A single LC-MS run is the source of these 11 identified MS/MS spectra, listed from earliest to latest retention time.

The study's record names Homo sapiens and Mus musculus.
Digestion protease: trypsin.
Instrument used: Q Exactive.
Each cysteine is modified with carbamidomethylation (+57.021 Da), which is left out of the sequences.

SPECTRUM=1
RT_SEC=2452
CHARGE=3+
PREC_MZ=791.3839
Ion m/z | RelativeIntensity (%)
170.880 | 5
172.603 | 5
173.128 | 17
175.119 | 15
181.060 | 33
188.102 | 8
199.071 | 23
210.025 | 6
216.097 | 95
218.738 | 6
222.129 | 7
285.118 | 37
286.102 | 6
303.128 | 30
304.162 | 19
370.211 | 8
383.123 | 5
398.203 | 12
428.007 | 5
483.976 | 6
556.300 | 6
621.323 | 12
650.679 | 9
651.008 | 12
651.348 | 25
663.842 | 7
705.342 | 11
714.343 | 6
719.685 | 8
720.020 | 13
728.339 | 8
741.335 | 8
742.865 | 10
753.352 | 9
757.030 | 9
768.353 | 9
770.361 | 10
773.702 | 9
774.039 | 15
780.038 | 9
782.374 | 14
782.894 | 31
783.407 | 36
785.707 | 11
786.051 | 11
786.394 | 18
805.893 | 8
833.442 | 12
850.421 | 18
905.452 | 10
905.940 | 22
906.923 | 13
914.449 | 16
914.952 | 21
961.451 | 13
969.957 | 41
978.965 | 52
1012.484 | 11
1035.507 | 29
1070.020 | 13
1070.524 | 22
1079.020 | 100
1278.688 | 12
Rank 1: SQSIEQESQEKQHKNKDETV
Conf.: very likely
Formula: C96H158N30O40; Error: +2.0 ppm
Assignments: a2 188.10, b2-NH3 199.07, b2 216.10, b3-H2O 285.12, b3-NH3 286.10, b3 303.13, b4-H2O 398.20, y6 705.34, y18^3 719.69, y18^3 iso1 720.02, b13^2 770.36, precursor-NH3^3 785.71, y7 833.44, y14^2 850.42, y15-H2O^2 905.45, y15-NH3^2 905.94, y15^2 914.45, y15^2 iso1 914.95, y16-H2O^2 969.96, y16^2 978.97, y17^2 1035.51, y18-H2O^2 1070.02, y18-NH3^2 1070.52, y18^2 1079.02

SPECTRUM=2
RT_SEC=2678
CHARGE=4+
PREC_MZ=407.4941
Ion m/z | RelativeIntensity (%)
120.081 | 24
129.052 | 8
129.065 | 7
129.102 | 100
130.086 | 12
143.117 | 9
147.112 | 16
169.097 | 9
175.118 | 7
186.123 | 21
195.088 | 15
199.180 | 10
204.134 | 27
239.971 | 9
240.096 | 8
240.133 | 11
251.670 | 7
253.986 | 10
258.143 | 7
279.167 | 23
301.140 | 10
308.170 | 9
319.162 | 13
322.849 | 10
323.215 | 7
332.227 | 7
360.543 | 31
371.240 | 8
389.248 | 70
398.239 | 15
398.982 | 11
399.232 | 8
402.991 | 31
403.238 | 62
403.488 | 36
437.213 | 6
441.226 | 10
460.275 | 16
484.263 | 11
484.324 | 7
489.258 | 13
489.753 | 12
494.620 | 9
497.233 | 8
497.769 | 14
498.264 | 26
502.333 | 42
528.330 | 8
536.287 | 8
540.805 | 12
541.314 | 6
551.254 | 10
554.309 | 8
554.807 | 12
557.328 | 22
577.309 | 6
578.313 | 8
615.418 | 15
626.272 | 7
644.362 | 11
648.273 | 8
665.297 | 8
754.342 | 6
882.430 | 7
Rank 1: QQKEEQKIILGKGK
Conf.: very likely
Formula: C71H127N21O22; Error: +0.5 ppm
Assignments: y1-H2O 129.10, y1-NH3 130.09, y1 147.11, y2-H2O 186.12, y2 204.13, b2-NH3 240.10, internal KE-H2O 240.13, y5^2 251.67, internal KE 258.14, y3 332.23, y4-H2O 371.24, y4 389.25, precursor-H2O^4 402.99, precursor-NH3^4 403.24, precursor-NH3^4 iso1 403.49, b7-H2O^2 441.23, b4-NH3 497.23, b8-H2O^2 497.77, b8-NH3^2 498.26, y5 502.33, b9-H2O^2 554.31, b9-NH3^2 554.81, y6 615.42, b5-NH3 626.27, b7-NH3 882.43

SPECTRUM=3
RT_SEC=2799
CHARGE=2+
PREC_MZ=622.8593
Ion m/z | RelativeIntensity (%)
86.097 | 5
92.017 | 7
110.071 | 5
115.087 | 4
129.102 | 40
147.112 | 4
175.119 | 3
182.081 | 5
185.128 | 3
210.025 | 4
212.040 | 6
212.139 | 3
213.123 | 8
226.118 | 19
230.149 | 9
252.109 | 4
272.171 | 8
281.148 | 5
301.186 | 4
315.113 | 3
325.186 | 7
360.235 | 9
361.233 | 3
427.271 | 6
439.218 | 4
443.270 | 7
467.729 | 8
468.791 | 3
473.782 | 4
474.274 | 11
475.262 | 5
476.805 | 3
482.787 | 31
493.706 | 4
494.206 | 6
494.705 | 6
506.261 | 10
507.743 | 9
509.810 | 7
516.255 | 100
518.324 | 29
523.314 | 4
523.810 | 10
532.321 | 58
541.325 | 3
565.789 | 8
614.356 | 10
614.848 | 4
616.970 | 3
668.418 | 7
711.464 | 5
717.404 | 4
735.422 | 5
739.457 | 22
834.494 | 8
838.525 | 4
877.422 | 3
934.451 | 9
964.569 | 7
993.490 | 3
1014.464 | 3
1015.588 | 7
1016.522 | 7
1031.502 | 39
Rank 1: KTPTALWSRGK
Conf.: very likely
Formula: C56H93N17O15; Error: +0.3 ppm
Assignments: immonium L/I 86.10, y1-H2O 129.10, y1 147.11, b2-H2O 212.14, b2-NH3 213.12, b2 230.15, y3 360.24, precursor-NH3^2 614.36, y9 1015.59

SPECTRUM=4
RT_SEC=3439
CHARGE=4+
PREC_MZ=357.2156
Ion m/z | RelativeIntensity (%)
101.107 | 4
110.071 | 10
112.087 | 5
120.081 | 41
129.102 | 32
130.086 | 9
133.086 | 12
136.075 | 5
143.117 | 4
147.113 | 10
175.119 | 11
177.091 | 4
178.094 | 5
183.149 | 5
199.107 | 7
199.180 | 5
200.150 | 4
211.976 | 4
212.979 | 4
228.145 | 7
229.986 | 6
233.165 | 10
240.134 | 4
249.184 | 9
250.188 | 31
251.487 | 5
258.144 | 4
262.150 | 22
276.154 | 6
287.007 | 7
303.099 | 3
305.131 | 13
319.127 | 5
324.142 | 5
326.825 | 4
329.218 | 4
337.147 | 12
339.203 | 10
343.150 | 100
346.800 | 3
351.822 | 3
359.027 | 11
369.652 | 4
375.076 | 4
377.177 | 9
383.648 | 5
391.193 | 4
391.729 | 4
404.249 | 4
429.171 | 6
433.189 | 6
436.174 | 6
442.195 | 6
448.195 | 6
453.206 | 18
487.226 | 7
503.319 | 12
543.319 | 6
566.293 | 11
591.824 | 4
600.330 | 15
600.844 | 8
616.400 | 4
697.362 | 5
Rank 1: ILNTRDPIVKEK
Conf.: very likely
Formula: C63H112N18O19; Error: -1.3 ppm
Assignments: immonium K 101.11, immonium R-NH3 112.09, y1-H2O 129.10, y1-NH3 130.09, y1 147.11, a2 199.18, y2-H2O 258.14, y2 276.15, y3 404.25, y4 503.32, y9^2 543.32, y10-NH3^2 591.82, y10^2 600.33, y5 616.40

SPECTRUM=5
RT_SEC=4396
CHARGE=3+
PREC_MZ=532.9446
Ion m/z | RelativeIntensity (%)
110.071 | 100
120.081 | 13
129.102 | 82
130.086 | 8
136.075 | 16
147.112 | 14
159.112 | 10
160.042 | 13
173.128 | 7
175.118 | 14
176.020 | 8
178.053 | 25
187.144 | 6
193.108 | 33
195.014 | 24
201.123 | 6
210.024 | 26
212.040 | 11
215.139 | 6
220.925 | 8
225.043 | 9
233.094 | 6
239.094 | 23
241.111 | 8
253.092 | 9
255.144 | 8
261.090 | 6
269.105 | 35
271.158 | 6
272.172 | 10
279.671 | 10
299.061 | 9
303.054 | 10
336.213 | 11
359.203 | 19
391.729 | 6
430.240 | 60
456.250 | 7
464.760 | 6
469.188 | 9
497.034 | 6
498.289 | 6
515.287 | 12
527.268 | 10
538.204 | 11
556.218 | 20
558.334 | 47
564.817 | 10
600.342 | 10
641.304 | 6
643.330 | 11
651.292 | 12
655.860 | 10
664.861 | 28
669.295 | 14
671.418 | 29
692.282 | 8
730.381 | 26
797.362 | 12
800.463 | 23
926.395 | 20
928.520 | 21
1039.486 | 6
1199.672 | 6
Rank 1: HMEASLQELKASPR
Conf.: near certain
Formula: C67H113N21O22S; Error: +1.9 ppm
Assignments: immonium H 110.07, internal SL-CO 173.13, y1 175.12, internal SL 201.12, internal ME-CO 233.09, a2 241.11, y2-NH3 255.14, internal ME 261.09, b2 269.11, y5-NH3^2 271.16, y2 272.17, y5^2 279.67, y6^2 336.21, y3 359.20, y7-H2O^2 391.73, y4 430.24, y8-NH3^2 456.25, y8^2 464.76, b4 469.19, precursor-NH3^3 527.27, b5-H2O 538.20, b5 556.22, y5 558.33, y10^2 564.82, y11^2 600.34, a6 641.30, b6-H2O 651.29, y12-H2O^2 655.86, y12^2 664.86, b6 669.30, y6 671.42, y13^2 730.38, b7 797.36, y7 800.46, b8 926.40, y8 928.52, b9 1039.49, y11 1199.67

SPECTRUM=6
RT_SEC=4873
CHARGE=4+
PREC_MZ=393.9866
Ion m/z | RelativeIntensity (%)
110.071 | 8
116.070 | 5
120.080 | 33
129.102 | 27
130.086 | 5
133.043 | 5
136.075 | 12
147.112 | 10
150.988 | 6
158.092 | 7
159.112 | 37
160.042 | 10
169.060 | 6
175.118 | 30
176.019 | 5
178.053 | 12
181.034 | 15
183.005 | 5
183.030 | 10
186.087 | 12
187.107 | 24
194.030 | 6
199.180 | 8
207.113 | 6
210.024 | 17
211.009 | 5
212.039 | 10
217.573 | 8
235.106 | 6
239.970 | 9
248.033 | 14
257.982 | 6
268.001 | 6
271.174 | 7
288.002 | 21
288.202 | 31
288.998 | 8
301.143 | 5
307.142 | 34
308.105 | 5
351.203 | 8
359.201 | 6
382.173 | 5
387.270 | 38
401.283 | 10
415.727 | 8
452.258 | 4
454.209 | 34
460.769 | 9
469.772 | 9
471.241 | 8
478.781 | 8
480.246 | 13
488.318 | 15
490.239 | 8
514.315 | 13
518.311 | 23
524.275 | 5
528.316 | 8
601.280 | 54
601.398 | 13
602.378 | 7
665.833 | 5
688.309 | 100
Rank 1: LLRKQESTVMVLR
Conf.: very likely
Formula: C68H125N21O19S; Error: -0.5 ppm
Assignments: y1-NH3 158.09, y1 175.12, a2 199.18, y2-NH3 271.17, y2 288.20, y6-NH3^2 351.20, y3 387.27, b8-H2O^2 469.77, b8^2 478.78, y4 518.31, b9^2 528.32

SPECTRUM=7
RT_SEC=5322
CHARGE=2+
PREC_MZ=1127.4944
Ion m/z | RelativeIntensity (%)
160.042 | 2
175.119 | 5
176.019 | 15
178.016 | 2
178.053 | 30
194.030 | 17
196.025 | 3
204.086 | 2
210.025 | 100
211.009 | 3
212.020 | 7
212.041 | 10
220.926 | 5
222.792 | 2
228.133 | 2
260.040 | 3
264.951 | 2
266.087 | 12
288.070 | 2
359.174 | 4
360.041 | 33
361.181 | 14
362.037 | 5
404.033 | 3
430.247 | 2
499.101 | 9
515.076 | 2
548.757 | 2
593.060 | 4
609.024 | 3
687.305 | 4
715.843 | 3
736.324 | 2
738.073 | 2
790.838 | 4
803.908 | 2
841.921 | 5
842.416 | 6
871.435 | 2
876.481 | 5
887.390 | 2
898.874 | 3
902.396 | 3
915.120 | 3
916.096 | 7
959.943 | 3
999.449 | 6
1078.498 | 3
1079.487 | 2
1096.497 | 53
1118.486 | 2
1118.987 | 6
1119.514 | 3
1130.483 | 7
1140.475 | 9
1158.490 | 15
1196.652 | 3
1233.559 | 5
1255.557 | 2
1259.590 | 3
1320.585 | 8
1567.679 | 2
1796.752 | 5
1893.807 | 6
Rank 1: GGLMVSEMESHPPSQGPGDGER
Conf.: near certain
Formula: C91H144N28O35S2; Error: -2.1 ppm
Assignments: y1 175.12, b3 228.13, b4 359.17, y3 361.18, y11^2 548.76, y7 687.31, y15^2 790.84, y17^2 898.87, y9 902.40, y10 999.45, y11-H2O 1078.50, y11-NH3 1079.49, y11 1096.50, precursor-H2O^2 1118.49, precursor-NH3^2 1118.99, b11-H2O 1140.48, b11 1158.49, y12 1233.56, b12 1255.56, y13 1320.59, b15 1567.68, y17 1796.75, b19 1893.81

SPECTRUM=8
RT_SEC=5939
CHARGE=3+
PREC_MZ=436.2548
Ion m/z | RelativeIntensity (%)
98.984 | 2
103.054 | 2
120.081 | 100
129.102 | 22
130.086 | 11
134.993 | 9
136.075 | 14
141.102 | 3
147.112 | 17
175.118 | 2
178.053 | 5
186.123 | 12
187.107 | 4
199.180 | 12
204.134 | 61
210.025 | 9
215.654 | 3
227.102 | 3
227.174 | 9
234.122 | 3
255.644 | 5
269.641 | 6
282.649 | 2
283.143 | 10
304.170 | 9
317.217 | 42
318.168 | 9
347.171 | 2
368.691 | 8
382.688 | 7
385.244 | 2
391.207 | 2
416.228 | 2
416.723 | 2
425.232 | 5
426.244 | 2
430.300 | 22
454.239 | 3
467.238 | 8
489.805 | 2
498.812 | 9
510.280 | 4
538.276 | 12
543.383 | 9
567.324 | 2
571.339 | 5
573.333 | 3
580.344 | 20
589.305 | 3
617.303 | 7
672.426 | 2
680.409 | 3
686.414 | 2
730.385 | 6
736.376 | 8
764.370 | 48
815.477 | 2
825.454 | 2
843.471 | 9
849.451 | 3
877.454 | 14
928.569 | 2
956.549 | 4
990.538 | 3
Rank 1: FYRAPEIIIGK
Conf.: near certain
Formula: C63H99N15O15; Error: -1.5 ppm
Assignments: immonium F 120.08, y1-H2O 129.10, y1-NH3 130.09, immonium Y 136.08, y1 147.11, y2-H2O 186.12, y2-NH3 187.11, internal II-CO 199.18, y2 204.13, y4^2 215.65, internal PE 227.10, internal II 227.17, b3^2 234.12, b4^2 269.64, a2 283.14, y3 317.22, b5^2 318.17, b6^2 382.69, y7^2 385.24, internal YRA 391.21, y4 430.30, internal RAPE 454.24, b3 467.24, y9-H2O^2 489.81, y9^2 498.81, a4 510.28, b4 538.28, y5 543.38, y10-H2O^2 571.34, y10^2 580.34, y6 672.43, a6 736.38, b6 764.37, b7 877.45, b8 990.54

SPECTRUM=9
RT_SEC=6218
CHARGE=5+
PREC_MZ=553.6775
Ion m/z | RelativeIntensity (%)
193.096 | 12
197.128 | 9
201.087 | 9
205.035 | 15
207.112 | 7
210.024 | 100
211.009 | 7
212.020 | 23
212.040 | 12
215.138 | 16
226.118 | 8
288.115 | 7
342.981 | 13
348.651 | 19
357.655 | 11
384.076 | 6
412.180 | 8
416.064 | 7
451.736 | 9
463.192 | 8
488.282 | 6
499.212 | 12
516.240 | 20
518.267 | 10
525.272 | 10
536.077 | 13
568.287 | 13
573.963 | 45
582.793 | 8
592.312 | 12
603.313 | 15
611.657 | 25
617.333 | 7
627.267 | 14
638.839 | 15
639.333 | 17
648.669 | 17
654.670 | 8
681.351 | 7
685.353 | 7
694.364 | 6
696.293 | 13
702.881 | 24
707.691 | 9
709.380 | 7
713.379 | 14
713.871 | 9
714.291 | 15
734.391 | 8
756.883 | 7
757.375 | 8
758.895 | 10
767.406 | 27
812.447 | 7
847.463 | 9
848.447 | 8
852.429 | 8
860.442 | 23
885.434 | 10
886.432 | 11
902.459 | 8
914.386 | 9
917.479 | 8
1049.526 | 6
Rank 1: EGDKSQSAEIWEKLNFGNKDQNVK
Conf.: very likely
Formula: C119H186N34O42; Error: +1.7 ppm
Assignments: internal SAE 288.12, b7-H2O^2 357.66, b4-H2O 412.18, y8^2 451.74, y4 488.28, b5-H2O 499.21, y9^2 525.27, y14^3 573.96, y5 603.31, y15^3 611.66, b6-H2O 627.27, y11^2 638.84, y16^3 654.67, y12-NH3^2 694.36, y12^2 702.88, y13-NH3^2 758.90, y13^2 767.41, y14^2 860.44, y8-NH3 885.43, y8-NH3 iso1 886.43, y8 902.46, b9-H2O 914.39, y9 1049.53

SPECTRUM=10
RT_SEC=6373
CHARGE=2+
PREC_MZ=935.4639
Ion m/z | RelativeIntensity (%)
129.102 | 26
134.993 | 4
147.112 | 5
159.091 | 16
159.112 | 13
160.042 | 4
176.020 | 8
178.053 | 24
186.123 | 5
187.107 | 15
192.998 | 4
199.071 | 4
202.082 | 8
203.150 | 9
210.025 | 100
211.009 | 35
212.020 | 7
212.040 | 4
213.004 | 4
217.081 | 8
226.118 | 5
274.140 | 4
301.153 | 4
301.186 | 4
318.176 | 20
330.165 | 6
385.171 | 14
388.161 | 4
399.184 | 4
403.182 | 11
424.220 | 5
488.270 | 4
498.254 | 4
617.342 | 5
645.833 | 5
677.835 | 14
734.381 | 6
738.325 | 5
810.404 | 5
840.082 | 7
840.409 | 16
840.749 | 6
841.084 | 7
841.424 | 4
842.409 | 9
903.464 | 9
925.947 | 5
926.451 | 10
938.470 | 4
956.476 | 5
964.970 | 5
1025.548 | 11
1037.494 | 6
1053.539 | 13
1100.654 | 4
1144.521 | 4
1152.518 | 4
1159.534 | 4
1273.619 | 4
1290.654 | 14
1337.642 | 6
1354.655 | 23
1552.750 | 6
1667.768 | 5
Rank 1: SVSELPIM(ox)HQDWLNGK
Conf.: near certain
Formula: C82H128N22O26S; Error: +2.2 ppm
Assignments: y1-H2O 129.10, y1 147.11, immonium W 159.09, a2 159.11, y2-H2O 186.12, b2 187.11, b3 274.14, y3-NH3 301.15, y3 318.18, internal SEL 330.17, b4-H2O 385.17, b4 403.18, b5-H2O 498.25, y5 617.34, y11-CH4SO^2 645.83, y11^2 677.84, y12^2 734.38, internal PIM(ox)HQD 738.33, y14^2 842.41, precursor-CH4SO^2 903.46, precursor-H2O^2 926.45, y9 1144.52, y11-CH4SO 1290.65, y11-NH3 1337.64, y11 1354.66, b13 1552.75

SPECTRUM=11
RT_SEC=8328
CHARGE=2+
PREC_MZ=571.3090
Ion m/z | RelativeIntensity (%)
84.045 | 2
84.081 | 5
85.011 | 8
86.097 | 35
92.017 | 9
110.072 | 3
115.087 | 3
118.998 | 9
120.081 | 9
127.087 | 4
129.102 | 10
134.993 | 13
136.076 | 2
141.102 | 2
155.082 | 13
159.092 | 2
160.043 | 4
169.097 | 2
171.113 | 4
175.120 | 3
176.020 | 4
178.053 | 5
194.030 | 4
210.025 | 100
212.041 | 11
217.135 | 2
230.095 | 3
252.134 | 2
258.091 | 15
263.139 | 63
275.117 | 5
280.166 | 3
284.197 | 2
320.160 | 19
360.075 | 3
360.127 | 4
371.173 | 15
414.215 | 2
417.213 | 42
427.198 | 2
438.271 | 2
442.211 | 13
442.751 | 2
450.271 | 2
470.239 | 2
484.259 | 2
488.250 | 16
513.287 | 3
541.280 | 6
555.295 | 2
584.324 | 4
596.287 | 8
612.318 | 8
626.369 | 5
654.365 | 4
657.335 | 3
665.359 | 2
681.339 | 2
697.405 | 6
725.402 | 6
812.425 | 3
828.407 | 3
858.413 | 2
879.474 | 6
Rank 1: LGLPCLAPGPF
Conf.: near certain
Formula: C54H84N12O13S; Error: +2.9 ppm
Assignments: immonium L/I 86.10, immonium F 120.08, b2 171.11, internal PGP 252.13, y2 263.14, b3 284.20, y3 320.16, internal LPC 371.17, y4 417.21, internal PCLA 442.21, internal LPCL 484.26, y5 488.25, a5 513.29, b5 541.28, internal PCLAPG 596.29, a6 626.37, b6 654.37, a7 697.41, b7 725.40, y8 858.41, b9 879.47